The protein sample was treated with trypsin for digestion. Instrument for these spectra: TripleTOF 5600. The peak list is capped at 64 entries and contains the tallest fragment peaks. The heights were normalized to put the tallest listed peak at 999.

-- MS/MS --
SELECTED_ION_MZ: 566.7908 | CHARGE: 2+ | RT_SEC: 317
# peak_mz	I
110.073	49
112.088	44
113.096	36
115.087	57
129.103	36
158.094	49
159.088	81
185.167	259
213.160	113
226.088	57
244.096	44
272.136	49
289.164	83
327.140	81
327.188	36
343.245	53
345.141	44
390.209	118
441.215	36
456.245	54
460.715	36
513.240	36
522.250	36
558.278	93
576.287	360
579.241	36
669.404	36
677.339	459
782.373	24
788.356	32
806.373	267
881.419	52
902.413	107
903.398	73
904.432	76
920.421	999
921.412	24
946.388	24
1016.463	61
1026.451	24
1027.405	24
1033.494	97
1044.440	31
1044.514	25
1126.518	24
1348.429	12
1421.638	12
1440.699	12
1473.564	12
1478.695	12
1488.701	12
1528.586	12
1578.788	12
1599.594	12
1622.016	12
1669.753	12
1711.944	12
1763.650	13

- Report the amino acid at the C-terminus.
  Arginine (R).

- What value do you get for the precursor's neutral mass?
  1131.567 Da = 2 × (m/z − 1.00728).

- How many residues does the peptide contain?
  10 residues long.

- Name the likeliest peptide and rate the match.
  VLNETWTGGR, firm

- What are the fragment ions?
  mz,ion
112.088,imm R-NH3
158.094,y1-NH3
185.167,a2
213.160,b2
272.136,y3-NH3
289.164,y3
345.141,internal NET
390.209,y4
456.245,b4
460.715,y8²⁺
558.278,p-NH3²⁺
576.287,y5
677.339,y6
806.373,y7
902.413,y8-H2O
903.398,y8-NH3
920.421,y8

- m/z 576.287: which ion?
  m/z 576.287 is labelled y5, which refers to the last 5 residues (WTGGR), charge 1+.

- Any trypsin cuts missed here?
  None.

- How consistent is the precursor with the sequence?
  m/z calculated: 566.7909. Resulting error: -0.2 ppm.